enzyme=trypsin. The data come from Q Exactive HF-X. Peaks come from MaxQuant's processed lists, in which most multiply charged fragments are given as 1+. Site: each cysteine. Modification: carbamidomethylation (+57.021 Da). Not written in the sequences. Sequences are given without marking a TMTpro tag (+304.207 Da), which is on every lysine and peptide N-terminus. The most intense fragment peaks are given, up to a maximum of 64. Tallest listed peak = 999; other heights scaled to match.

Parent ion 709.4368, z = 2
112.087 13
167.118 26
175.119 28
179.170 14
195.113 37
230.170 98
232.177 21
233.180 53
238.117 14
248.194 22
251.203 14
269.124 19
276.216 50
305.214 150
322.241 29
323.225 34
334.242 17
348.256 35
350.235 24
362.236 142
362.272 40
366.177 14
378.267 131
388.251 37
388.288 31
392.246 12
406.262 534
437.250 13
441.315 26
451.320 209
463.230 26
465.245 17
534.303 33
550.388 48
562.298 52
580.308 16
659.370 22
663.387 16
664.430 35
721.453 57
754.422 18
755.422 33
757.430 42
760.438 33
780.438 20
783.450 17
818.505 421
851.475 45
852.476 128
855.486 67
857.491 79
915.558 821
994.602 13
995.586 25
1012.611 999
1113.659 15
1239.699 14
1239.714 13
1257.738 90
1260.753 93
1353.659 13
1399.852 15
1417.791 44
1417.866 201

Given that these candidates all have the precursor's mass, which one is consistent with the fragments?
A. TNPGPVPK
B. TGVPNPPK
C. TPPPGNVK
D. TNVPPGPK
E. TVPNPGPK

Candidate C.

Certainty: 0.99
Peak assignments: 167.118 is int PP-CO, 195.113 is int PP, 269.124 is int PGN, 305.214 is cleaved tag, 366.177 is int PPGN, 378.267 is a1, 406.262 is b1, 451.320 is y1, 463.230 is int PPPGN, 465.245 is int PPGNV, 550.388 is y2, 562.298 is int PPPGNV, 664.430 is y3, 721.453 is y4, 818.505 is y5, 915.558 is y6, 995.586 is y7-NH3, 1012.611 is y7, 1417.866 is p